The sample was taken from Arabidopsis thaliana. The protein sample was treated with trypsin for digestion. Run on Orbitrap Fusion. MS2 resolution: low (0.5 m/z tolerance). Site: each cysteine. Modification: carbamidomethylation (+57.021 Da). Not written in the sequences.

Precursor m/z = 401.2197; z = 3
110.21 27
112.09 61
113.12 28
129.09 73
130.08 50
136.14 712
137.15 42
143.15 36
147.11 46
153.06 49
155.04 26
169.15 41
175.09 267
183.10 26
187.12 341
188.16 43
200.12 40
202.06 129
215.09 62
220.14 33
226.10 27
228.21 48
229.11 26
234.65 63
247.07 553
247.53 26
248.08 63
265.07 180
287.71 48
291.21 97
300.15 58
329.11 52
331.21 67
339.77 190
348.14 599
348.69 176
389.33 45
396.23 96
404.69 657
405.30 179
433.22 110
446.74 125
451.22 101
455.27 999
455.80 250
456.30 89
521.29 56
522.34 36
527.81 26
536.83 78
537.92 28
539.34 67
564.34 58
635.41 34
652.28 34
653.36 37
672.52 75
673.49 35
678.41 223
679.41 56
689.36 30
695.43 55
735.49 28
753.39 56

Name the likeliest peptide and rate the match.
{"EYTINLHRR": "very strong"}

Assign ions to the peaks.
110.21 H immonium, 136.14 Y immonium, 175.09 y(1), 265.07 a(2), 291.21 y(4)^2+, 331.21 y(2), 348.14 y(5)^2+, 404.69 y(6)^2+, 446.74 y(7)-17^2+ or y(7)-18^2+, 451.22 y(3)-17, 455.27 y(7)^2+, 536.83 y(8)^2+, 678.41 y(5)-17, 679.41 y(5)-17 M+1, 695.43 y(5)

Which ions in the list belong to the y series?
y1, y2, y4, y5, y6, y7 and y8.

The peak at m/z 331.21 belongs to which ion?
The peak at m/z 331.21 is y(2): the last 2 residues (RR), charge 1+.

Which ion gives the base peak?
Peak m/z 455.27 -> y(7)^2+: the last 7 residues (TINLHRR), charge 2+.